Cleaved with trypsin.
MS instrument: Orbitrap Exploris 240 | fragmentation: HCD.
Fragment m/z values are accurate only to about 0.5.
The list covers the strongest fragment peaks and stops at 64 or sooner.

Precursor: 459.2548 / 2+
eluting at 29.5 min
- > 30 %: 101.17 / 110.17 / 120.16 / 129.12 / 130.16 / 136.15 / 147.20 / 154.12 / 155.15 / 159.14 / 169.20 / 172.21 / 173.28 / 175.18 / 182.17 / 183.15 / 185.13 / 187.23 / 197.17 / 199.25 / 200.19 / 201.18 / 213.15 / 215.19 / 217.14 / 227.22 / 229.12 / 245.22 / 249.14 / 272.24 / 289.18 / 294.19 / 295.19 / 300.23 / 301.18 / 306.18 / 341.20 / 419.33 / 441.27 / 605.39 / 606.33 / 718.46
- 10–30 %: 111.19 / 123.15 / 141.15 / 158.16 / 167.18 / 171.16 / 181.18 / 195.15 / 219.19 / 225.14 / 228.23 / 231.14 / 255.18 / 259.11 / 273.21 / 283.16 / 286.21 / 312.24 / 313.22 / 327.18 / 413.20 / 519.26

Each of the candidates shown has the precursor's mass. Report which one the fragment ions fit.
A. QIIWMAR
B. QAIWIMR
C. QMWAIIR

B = QAIWIMR.

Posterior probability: 99%
Fragment matches: {"a1+": 101.17, "y1-NH3+": 158.16, "Imm-W": 159.14, "a2+": 172.21, "y1+": 175.18, "b2-H2O+": 182.17, "y2+": 306.18, "b3+": 313.22, "y3+": 419.33, "y4+": 605.39, "y4+ M+1": 606.33, "y5+": 718.46}